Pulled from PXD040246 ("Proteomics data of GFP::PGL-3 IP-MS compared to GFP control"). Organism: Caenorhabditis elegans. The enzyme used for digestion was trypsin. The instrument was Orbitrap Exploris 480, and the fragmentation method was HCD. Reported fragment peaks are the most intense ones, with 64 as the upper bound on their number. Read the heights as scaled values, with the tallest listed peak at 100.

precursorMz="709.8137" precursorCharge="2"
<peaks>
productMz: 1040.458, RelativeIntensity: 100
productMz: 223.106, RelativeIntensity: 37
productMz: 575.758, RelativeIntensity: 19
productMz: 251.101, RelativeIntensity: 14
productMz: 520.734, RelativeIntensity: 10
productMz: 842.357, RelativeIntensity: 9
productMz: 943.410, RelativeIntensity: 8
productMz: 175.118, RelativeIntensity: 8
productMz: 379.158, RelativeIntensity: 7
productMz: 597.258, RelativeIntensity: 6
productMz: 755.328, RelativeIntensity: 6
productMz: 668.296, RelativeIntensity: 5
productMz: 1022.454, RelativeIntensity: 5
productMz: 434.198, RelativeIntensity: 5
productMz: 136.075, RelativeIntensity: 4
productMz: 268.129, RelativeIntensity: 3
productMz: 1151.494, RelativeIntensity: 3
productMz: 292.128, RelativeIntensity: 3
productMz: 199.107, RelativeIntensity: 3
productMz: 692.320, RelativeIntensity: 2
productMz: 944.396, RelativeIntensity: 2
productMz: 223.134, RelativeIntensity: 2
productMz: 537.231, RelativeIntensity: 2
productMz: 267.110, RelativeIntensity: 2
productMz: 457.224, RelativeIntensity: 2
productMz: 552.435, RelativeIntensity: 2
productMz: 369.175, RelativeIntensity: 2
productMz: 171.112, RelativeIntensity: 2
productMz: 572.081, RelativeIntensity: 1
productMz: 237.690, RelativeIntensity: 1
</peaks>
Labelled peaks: 136.075 imm Y, 171.112 internal-PT-CO, 175.118 y1, 199.107 internal-PT, 223.106 a2, 251.101 b2, 292.128 internal-YQ, 379.158 b3, 434.198 y4, 520.734 y10^2, 575.758 y11-H2O^2, 597.258 y5, 668.296 y6, 755.328 y7, 842.357 y8, 943.410 y9, 1022.454 y10-H2O, 1040.458 y10, 1151.494 y11-NH3
Sequence: SYQPTSSAYSGDR
Reliability: high
Close rivals: nothing close
Modifications: none
Molecular formula: C59H87N17O24
Calculated mass: 1417.6110 Da
Explained intensity: 92%
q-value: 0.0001
Measured neutral mass: 1417.613 Da
Stretches of unproven order: S1-Y2, S10-D12